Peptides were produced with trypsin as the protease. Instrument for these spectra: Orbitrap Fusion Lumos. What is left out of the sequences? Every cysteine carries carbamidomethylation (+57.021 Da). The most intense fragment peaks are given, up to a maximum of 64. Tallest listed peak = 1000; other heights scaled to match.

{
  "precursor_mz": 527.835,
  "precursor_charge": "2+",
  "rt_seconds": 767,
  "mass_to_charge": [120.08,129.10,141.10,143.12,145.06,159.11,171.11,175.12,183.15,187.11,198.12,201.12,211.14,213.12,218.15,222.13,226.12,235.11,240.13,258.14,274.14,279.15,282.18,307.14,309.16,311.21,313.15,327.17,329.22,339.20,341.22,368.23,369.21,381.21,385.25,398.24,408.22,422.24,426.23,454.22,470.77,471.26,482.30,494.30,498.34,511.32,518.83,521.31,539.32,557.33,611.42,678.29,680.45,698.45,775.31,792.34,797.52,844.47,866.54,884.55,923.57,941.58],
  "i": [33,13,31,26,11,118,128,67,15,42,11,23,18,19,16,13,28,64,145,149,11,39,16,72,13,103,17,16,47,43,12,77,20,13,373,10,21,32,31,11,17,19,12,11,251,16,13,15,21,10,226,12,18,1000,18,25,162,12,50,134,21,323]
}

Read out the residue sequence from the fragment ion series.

In neutral form, the 2+ precursor at m/z 527.835 has a mass of 1053.655 Da.

y series, read from the C-terminus, beginning at water plus a proton (19.018):
y1 175.12: +156.10 = R
y3 385.25: +210.13 = possibly L/I + P
y4 498.34: +113.09 = L/I
y5 611.42: +113.08 = L/I
y6 698.45: +87.03 = S
y7 797.52: +99.07 = V
y8 884.55: +87.03 = S
y9 941.58: +57.03 = G
What remains between the final y ion and the whole peptide (MH+)? 113.08 = L/I

Reading the b ions from the N-terminus, with a proton (1.007) as the start:
b2 171.11: +170.10 = possibly A + V, or G + L/I
b3 258.14: +87.03 = S
b? 557.33: +299.19 = an unassigned stretch

Result: LGSVSLL(210.13 Da)R, incomplete where a mass is shown. Read L as L or I.

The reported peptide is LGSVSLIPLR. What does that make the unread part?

210.13 Da is PL, whose residues add up to 210.137.
The peptide's calculated mass is 1053.655 Da.

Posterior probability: 99%
Labelled peaks: 143.12: a2, 145.06: GS internal, 159.11: SV-CO internal, 171.11: b2, 175.12: y1, 183.15: IP-CO internal, 187.11: SV internal, 201.12: SL internal, 211.14: IP internal, 240.13: b3-H2O, 258.14: b3, 274.14: SVS internal, 339.20: b4-H2O, 341.22: y6-NH3 2+, 368.23: y3-NH3, 385.25: y3, 426.23: b5-H2O, 498.34: y4, 518.83: precursor-H2O 2+, 539.32: b6-H2O, 557.33: b6, 611.42: y5, 680.45: y6-H2O, 698.45: y6, 797.52: y7, 866.54: y8-H2O, 884.55: y8, 923.57: y9-H2O, 941.58: y9